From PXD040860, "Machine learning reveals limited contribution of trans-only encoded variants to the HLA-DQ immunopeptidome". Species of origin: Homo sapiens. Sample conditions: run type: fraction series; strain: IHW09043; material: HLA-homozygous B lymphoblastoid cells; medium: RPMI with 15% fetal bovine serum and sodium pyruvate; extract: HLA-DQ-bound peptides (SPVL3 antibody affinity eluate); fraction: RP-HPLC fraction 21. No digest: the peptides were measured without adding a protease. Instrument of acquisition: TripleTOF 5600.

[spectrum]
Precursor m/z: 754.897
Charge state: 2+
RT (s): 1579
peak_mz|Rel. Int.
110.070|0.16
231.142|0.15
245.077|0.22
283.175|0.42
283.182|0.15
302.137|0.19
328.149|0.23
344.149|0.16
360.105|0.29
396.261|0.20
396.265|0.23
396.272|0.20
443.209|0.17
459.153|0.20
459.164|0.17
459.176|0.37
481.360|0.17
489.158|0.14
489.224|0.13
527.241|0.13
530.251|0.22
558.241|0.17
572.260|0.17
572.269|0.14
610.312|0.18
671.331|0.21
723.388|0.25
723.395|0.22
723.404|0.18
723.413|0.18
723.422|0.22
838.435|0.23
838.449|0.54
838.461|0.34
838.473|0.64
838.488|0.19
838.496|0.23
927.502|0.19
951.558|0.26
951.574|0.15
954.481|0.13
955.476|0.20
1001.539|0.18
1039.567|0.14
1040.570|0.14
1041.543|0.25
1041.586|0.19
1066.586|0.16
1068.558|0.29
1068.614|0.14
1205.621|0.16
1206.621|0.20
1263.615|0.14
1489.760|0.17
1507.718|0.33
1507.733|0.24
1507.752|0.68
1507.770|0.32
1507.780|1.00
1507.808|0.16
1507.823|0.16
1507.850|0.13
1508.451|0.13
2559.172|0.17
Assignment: VDEDVLPGKLPETP
Confidence: 0.90
Formula: C67H109N15O24; Explained intensity: 17%; Protein's organism: Homo sapiens; Order not fixed by the main ion series: V1-E3, P7-L10, P11-P14
Annotation: 459.18 b4, 838.46 y8, 951.56 y9, 328.15 y3-H2O, 530.25 a5, 671.33 b6, 723.40 y7-H2O, 558.24 b5, 443.21 y4, 344.15 b3, 1066.59 b10